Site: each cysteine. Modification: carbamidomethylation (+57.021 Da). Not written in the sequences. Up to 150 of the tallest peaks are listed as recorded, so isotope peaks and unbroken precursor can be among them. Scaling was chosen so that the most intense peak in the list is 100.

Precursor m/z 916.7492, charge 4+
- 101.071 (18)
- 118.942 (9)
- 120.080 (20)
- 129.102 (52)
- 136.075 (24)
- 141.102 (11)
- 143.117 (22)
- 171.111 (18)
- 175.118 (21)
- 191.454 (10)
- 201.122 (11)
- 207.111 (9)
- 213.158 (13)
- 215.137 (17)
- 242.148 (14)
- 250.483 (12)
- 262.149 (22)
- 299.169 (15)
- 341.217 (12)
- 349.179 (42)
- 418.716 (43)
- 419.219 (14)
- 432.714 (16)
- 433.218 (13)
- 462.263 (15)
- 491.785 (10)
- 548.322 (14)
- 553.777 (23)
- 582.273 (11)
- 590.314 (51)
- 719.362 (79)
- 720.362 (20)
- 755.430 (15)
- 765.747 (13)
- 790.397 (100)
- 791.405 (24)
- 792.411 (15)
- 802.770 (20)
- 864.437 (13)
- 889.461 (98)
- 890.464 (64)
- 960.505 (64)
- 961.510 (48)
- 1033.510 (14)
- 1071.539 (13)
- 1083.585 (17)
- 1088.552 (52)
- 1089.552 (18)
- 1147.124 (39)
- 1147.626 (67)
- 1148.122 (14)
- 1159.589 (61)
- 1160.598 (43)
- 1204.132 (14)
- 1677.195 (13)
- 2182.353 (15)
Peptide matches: {"LTGKQVQLNILEVKSPETDAQLVAQAVAEQLSSR": "strong"}
Modifications: none
Theoretical neutral mass: 3662.9843 Da
Explained intensity: 76%
Bond coverage: 17 of 33
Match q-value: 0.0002
From protein: Small ribosomal subunit protein uS3 (rpsC, Q9L0D4)
Protein positions: 93-126
Organism: Streptomyces coelicolor
Stretches of unproven order: L1-T2, G3-Q7, L8-N9, L11-Q21
Assigned peaks: {"175.118": "y1", "262.149": "y2", "349.179": "y3", "462.263": "y4", "590.314": "y5", "719.362": "y6", "790.397": "y7", "889.461": "y8", "960.505": "y9", "1088.552": "y10", "1159.589": "y11", "215.137": "b2", "755.430": "b7", "491.785": "b9²⁺", "548.322": "b10²⁺", "1147.124": "b21²⁺", "802.770": "b22³⁺", "1071.539": "y10-NH3", "143.117": "int. VA-CO", "171.111": "int. VA", "201.122": "int. LS", "213.158": "int. LV", "242.148": "int. QL", "299.169": "int. VAQ", "341.217": "int. VQL", "101.071": "imm(Q)", "720.362": "y6 iso1", "791.405": "y7 iso1", "792.411": "y7 iso2", "890.464": "y8 iso1", "961.510": "y9 iso1", "1089.552": "y10 iso1", "1147.626": "b21²⁺ iso1", "1148.122": "b21²⁺ iso2", "1160.598": "y11 iso1"}

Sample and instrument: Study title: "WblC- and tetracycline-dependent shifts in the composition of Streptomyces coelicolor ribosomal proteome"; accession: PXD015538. Sample: Streptomyces coelicolor A3(2). Recorded for this sample: strain: A3(2); material: 70S ribosome fraction; genotype: wild type; treatment: untreated. The proteins had been digested by trypsin. Note that the data were acquired on Q Exactive with HCD fragmentation.